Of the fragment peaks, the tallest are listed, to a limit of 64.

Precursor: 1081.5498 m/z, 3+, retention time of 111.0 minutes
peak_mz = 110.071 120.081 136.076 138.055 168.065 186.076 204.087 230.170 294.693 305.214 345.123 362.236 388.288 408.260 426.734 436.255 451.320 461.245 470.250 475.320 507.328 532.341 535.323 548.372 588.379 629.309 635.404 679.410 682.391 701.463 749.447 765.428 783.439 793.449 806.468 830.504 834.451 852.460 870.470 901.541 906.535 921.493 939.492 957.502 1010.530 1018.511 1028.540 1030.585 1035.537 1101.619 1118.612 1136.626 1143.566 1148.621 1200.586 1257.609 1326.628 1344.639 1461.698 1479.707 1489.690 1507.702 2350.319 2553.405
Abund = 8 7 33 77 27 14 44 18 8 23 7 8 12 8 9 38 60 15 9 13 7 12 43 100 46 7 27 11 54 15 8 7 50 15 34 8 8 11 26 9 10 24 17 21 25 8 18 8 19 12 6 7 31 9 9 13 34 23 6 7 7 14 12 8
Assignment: (+304.21)-GLGFN(+892.32)LTELAEAEIHK(+304.21) - 90%
Precursor mass error: -2.6 ppm
Intensity explained: 36%
Cleavages seen: 14 of 15
Taxon: Bos taurus
Neutral mass: 3241.628 Da
Residues whose order the peaks leave open: T7-E8
Fragment assignments: 451.320 = y1, 588.379 = y2, 294.693 = y2^2, 701.463 = y3, 830.504 = y4, 901.541 = y5, 1030.585 = y6, 1101.619 = y7, 362.236 = b1, 475.320 = b2, 532.341 = b3, 679.410 = b4, 793.449 = b5, 906.535 = b6, 1136.626 = b8, 1118.612 = b8-H2O, 138.055 = HexNAc fragment, 168.065 = HexNAc-2H2O, 186.076 = HexNAc-H2O, 204.087 = HexNAc, 2350.319 = Y0, 2553.405 = Y1, 110.071 = Imm-H, 120.081 = Imm-F, 305.214 = cleaved tag

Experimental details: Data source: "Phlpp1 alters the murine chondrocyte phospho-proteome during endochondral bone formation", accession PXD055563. The analysed material came from Mus musculus. Conditions of this sample: material: chondrocytes; extract: total protein (unenriched); fraction: 07. enzyme=trypsin. The spectra were recorded on Orbitrap Fusion Lumos.